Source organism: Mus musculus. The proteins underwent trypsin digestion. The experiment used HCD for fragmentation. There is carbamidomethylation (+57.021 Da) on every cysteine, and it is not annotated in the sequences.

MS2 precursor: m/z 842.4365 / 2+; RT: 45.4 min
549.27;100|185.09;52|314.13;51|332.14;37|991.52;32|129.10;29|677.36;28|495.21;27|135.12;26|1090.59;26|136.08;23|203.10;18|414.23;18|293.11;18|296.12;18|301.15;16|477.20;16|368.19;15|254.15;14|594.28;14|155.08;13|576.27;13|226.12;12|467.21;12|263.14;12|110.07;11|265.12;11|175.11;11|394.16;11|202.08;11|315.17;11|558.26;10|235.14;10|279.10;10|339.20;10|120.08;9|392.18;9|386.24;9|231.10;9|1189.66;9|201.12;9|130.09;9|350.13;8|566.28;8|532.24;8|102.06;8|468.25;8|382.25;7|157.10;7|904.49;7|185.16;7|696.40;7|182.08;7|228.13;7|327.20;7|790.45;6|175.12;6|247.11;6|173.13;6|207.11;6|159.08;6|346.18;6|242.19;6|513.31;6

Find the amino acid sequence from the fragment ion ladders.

Given a precursor m/z of 842.4365 and a charge of 2+, the neutral mass equals 1682.858 Da.

Beginning at water plus a proton (19.018), read the y ions from the C-terminus:
y1 182.08: +163.06 = Y
y2 296.12: +114.04 = N
y? 549.27: +253.15 = maybe P + R; order not shown
y? 677.36: +128.09 = K
y? 790.45: +113.09 = L/I
y? 904.49: +114.04 = N
y? 991.52: +87.03 = S
y? 1090.59: +99.07 = V
y? 1189.66: +99.07 = V
Step from the final y ion to the whole peptide (MH+): 494.21 = an open gap

b series, read from the N-terminus, beginning at a proton (1.007):
b2 203.10: +202.09 = maybe A + M, or T + T; order not shown
b3 332.14: +129.04 = E
b4 495.21: +163.07 = Y
b5 594.28: +99.07 = V

These singly charged ions give only part of the sequence: (202.09 Da)EYVVSNLK(253.15 Da)NY. Read L as L or I.

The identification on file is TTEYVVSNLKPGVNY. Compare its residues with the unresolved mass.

The gap of 202.09 is TT, calculated 202.095.
The gap of 253.15 is PGV, calculated 253.143.
Whole peptide: calculated 1682.852 Da, measured 1682.858.

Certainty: 99%
Assigned peaks:
182.08: y1
296.12: y2
549.27: y5
677.36: y6
790.45: y7
904.49: y8
991.52: y9
1090.59: y10
1189.66: y11
203.10: b2
332.14: b3
495.21: b4
594.28: b5
279.10: y2-NH3
532.24: y5-NH3
185.09: b2-H2O
314.13: b3-H2O
477.20: b4-H2O
576.27: b5-H2O
175.11: a2
467.21: a4
566.28: a5
129.10: internal-GV-CO
155.08: internal-PG
157.10: internal-GV
202.08: internal-SN
228.13: internal-NL
231.10: internal-TE
235.14: internal-YV-CO
242.19: internal-LK
254.15: internal-PGV
263.14: internal-YV
265.12: internal-EY-CO
293.11: internal-EY
301.15: internal-VSN
315.17: internal-SNL
368.19: internal-PGVN
382.25: internal-KPGV
392.18: internal-EYV
394.16: internal-TEY
414.23: internal-VSNL
102.06: imm. E
136.08: imm. Y